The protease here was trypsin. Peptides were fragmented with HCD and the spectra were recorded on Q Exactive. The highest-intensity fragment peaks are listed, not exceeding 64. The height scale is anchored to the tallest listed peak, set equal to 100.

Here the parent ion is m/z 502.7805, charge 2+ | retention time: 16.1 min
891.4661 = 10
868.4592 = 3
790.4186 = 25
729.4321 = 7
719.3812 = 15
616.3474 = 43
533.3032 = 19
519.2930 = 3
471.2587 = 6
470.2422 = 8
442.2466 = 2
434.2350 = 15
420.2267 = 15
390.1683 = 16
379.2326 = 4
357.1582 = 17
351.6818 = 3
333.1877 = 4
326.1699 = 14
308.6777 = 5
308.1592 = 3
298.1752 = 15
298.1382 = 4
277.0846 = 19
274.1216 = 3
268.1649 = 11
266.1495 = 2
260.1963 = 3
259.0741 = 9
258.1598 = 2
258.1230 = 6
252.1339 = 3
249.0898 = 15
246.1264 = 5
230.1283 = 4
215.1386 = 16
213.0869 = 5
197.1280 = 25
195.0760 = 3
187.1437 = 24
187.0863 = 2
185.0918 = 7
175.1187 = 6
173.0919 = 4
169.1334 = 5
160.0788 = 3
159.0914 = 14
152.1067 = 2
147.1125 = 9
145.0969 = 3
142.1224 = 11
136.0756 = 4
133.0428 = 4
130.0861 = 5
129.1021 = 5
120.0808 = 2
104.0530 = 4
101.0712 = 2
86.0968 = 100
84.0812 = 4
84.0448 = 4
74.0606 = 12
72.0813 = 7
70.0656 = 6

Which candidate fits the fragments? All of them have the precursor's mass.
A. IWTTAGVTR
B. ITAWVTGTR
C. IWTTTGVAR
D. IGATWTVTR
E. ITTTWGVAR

ITAWVTGTR, candidate B. b and y ions matched in the spectrum: 2 for A, 8 for B, 2 for C, 2 for D and 4 for E.

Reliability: 99%
Fragment annotation: y1 (175.12) | y3 (333.19) | y4 (434.24) | y5 (533.30) | y6 (719.38) | y7 (790.42) | y8 (891.47) | b2 (215.14) | y6-17(2+) (351.68) | b2-18 (197.13) | b3-18 (268.16) | a2 (187.14) | internal TA-28 (145.10) | internal TA (173.09) | internal AW-28 (230.13) | internal AW (258.12) | immonium V (72.08) | immonium T (74.06) | immonium L/I (86.10) | immonium W (159.09)
Probable second peptide in the scan: M[Oxidation]EIPVC[Carbamidomethyl]IK (2+), giving y1 (147.11) | y2 (260.20) | b2 (277.08) | b3 (390.17) | y3 (420.23) | y4 (519.29) | y5 (616.35) | y6 (729.43)